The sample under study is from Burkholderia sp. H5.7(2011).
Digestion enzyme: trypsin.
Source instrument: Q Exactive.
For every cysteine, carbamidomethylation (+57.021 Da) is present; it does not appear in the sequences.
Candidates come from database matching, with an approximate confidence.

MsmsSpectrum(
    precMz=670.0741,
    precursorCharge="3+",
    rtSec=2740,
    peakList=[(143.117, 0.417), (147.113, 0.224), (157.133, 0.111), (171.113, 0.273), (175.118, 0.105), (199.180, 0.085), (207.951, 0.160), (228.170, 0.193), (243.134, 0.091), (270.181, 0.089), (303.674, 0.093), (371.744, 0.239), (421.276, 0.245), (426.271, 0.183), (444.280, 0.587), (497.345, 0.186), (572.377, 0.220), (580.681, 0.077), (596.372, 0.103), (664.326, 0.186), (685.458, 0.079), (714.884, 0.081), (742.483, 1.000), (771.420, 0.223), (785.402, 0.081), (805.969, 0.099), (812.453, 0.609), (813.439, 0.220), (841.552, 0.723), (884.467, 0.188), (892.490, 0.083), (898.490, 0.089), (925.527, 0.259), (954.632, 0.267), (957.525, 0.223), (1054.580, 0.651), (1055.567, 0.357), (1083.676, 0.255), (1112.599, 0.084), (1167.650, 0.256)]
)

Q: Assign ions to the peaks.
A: 147.113 y1 +K, 444.280 y4 +PTV, 572.377 y5 +K, 685.458 y6 +I, 742.483 y7 +G, 371.744 y7^2+, 841.552 y8 +V, 421.276 y8^2+, 954.632 y9 +I, 1083.676 y10 +E, 805.969 y15^2+, 171.113 b2 +GI, 270.181 b3 +V, 497.345 b5 +KV, 812.453 b8 +GEE, 925.527 b9 +I, 1054.580 b10 +E, 1167.650 b11 +I, 228.170 y2-H2O, 426.271 y4-H2O, 143.117 a2, 243.134 internal-EI

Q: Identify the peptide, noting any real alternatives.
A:
1. GIVKVGEEIEIVGIKPTVK | 0.99

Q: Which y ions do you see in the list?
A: y1, y4, y5, y6, y7, y8, y9, y10 and y15.